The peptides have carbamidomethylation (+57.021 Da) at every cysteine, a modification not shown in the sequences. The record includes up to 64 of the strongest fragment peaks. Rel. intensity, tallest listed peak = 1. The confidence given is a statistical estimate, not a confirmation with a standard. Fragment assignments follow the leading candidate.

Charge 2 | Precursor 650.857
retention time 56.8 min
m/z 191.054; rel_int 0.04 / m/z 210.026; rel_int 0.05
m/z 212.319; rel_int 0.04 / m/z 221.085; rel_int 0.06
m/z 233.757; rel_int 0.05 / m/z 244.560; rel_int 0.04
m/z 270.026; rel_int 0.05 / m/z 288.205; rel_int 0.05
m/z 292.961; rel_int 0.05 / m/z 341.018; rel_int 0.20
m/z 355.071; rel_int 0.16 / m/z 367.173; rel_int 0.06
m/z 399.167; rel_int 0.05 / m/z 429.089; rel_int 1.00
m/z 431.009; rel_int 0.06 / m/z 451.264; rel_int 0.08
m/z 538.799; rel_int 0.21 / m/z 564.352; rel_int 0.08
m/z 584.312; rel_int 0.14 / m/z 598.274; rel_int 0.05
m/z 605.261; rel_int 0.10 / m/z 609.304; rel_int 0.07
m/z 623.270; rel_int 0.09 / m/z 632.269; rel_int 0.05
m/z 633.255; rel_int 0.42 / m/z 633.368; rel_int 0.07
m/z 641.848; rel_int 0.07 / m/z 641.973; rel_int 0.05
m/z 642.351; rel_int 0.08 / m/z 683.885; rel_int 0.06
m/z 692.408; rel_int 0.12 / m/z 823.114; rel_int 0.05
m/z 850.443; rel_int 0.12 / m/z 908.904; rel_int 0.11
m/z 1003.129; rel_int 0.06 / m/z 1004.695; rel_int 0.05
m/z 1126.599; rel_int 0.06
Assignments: {"288.21": "y2", "451.26": "y3", "538.80": "y8 2+", "564.35": "y4", "609.30": "b5", "641.85": "parent-H2O 2+", "642.35": "parent-NH3 2+", "692.41": "y5", "850.44": "b7", "1126.60": "b9"}
Best hit: (-17.03)-QLPTWQLYLR - confident
Formula: C63H93N15O15
Theoretical neutral mass: 1299.6976 Da
Share of listed intensity explained: 23%
Order not fixed by the main ion series: Q1-L2, P3-W5

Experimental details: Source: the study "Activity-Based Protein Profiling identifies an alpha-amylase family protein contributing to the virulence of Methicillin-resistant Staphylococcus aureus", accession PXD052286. Derived from Staphylococcus aureus. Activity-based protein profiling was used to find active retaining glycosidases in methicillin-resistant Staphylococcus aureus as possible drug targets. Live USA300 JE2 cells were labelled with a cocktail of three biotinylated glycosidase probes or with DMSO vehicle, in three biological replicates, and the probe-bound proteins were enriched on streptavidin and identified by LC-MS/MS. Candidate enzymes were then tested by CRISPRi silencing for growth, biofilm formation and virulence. The sample: strain: USA300 JE2; material: cells; medium: tryptic soy agar with 100 mM MgCl2; time: 24 h growth; extract: streptavidin enrichment of probe-labelled proteins. Enzyme: trypsin. Data were collected with CID fragmentation on LTQ Orbitrap.